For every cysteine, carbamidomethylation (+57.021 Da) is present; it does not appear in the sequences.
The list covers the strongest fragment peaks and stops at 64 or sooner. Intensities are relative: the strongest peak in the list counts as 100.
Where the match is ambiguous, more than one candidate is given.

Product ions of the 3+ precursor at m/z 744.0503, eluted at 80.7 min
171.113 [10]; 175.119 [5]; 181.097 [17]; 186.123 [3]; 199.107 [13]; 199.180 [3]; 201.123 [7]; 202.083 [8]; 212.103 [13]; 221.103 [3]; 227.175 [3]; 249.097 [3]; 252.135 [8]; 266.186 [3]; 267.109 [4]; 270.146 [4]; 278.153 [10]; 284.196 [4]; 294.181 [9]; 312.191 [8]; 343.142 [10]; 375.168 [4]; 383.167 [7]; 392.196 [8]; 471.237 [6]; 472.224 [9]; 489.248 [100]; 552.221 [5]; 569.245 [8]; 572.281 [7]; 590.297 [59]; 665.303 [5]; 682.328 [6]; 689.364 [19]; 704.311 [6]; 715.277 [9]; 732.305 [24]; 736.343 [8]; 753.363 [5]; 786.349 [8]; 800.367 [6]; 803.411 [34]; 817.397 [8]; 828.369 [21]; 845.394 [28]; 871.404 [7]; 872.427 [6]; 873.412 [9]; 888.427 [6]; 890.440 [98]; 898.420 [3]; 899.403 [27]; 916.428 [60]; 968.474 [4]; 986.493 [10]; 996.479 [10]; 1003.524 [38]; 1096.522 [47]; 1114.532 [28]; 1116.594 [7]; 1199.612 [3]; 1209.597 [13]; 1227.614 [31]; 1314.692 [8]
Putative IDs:
* YPNGNWIAPTIISNVTPNMK [confident]
Calculated mass: 2229.1252 Da
Backbone bonds with an ion: 13 of 19
Source protein: methylmalonate-semialdehyde dehydrogenase (CoA acylating) (SMACR_04851, A0A8S8ZY10)
Protein positions: 443-462
Taxon: Sordaria macrospora
Measured neutral mass: 2229.129 Da
Peak assignments:
171.113 [10] = internal-PT-CO; 175.119 [5] = n/a; 181.097 [17] = internal-PT-H2O; 186.123 [3] = n/a; 199.107 [13] = internal-PT; 199.180 [3] = internal-II-CO; 201.123 [7] = internal-IS; 202.083 [8] = internal-SN; 212.103 [13] = internal-PN; 221.103 [3] = n/a; 227.175 [3] = internal-II; 249.097 [3] = n/a; 252.135 [8] = internal-APT-H2O; 266.186 [3] = n/a; 267.109 [4] = n/a; 270.146 [4] = internal-APT; 278.153 [10] = y2; 284.196 [4] = n/a; 294.181 [9] = internal-PTI-H2O; 312.191 [8] = internal-PTI; 343.142 [10] = internal-PNM; 375.168 [4] = b3; 383.167 [7] = internal-PNGN; 392.196 [8] = y3; 471.237 [6] = y4-H2O; 472.224 [9] = y4-NH3; 489.248 [100] = y4; 552.221 [5] = n/a; 569.245 [8] = internal-PNGNW; 572.281 [7] = y5-H2O; 590.297 [59] = y5; 665.303 [5] = n/a; 682.328 [6] = internal-PNGNWI; 689.364 [19] = y6; 704.311 [6] = a6; 715.277 [9] = b6-NH3; 732.305 [24] = b6; 736.343 [8] = n/a; 753.363 [5] = n/a; 786.349 [8] = n/a; 800.367 [6] = n/a; 803.411 [34] = y7; 817.397 [8] = a7; 828.369 [21] = b7-NH3; 845.394 [28] = b7; 871.404 [7] = n/a; 872.427 [6] = y8-H2O; 873.412 [9] = y8-NH3; 888.427 [6] = n/a; 890.440 [98] = y8; 898.420 [3] = b8-H2O; 899.403 [27] = b8-NH3; 916.428 [60] = b8; 968.474 [4] = n/a; 986.493 [10] = y9-NH3; 996.479 [10] = n/a; 1003.524 [38] = y9; 1096.522 [47] = b10-H2O; 1114.532 [28] = b10; 1116.594 [7] = n/a; 1199.612 [3] = a11; 1209.597 [13] = b11-H2O; 1227.614 [31] = b11; 1314.692 [8] = n/a

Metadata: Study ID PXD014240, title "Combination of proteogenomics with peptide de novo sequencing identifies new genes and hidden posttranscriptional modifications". The sample was sourced from Sordaria macrospora. Conditions of this sample: strain: R19027 (wild type); genotype: wild type; genome: PRJNA391581; material: mycelium; time: 7 days; medium: BMM liquid medium; method: trypsin digestion, pH 8. Digestion was done with trypsin.